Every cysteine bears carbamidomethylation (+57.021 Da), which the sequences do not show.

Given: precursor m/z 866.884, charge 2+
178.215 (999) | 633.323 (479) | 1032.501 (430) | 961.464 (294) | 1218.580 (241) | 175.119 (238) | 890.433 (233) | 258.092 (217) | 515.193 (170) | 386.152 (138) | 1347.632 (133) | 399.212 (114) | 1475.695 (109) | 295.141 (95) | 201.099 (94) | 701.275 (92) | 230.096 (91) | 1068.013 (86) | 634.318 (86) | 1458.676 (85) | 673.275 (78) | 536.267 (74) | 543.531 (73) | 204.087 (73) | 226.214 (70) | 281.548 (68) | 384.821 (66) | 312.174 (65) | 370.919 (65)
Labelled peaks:
mz,ion
175.12,y1 +R
399.21,y3 +SH
536.27,y4 +H
633.32,y5 +P
890.43,y7 +QE
961.46,y8 +A
1032.50,y9 +A
1218.58,y10 +W
1347.63,y11 +E
1475.70,y12 +Q
258.09,b2 +PC
386.15,b3 +Q
515.19,b4 +E
701.28,b5 +W
230.10,a2
673.28,a5
Candidate peptides:
* PCQEWAAQEPHSHR (99%)
Share of listed intensity explained: 62%; Backbone bonds with an ion: 10 of 13; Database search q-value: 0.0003; Source protein: Plasminogen (PLG, P12545); Location: 501-514; Observed mass: 1731.753 Da; Residues whose order the peaks leave open: P1-C2, Q8-E9, S12-H13

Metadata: Sampled organism(s): Macaca mulatta. Recorded for this sample: material: depleted plasma; health: cortical injury of primary motor cortex; time: 14 days after injury (before second infusion). Digested with trypsin. The fragmentation method was HCD, and the measurements were made on Orbitrap Fusion Lumos.